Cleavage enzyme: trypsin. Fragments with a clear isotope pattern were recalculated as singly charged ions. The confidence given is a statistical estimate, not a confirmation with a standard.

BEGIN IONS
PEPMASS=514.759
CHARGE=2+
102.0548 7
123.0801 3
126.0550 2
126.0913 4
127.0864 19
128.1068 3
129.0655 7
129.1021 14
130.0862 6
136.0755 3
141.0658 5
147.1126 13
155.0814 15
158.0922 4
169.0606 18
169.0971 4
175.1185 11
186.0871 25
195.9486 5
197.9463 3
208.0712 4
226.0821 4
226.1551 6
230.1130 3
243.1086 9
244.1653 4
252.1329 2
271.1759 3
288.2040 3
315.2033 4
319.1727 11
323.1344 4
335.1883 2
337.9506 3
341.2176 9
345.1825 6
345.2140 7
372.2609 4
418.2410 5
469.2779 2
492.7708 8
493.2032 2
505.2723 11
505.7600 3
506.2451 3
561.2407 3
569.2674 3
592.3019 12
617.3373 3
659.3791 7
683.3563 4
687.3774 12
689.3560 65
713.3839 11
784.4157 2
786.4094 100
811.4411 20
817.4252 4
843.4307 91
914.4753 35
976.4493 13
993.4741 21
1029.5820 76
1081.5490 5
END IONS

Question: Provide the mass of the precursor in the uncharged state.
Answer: It comes to 1027.503 Da, via (m/z − 1.00728) × 2.

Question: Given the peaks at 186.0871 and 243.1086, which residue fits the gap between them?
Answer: Observed 57.0215, residue mass 57.0215, matched to glycine (G).

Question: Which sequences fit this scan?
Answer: GQGPPSSVGSR
Match confidence: 99%

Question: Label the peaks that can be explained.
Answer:
ion	m/z
y8	786.4094
y9	843.4307
y7	689.3560
b2	186.0871
internal GP-CO	127.0864
b2-NH3	169.0606
internal GP	155.0814
y6	592.3019
y1	175.1185
y3	319.1727
y5	505.2723
b3	243.1086
y7++	345.1825
y4	418.2410
a2	158.0922
b3-NH3	226.0821
b4-NH3	323.1344
precursor-NH3++	506.2451
internal GPP	252.1329

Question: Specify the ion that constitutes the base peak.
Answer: The peak at m/z 786.4094 is y8: the last 8 residues (PPSSVGSR), charge 1+.

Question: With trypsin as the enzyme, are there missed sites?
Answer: Zero.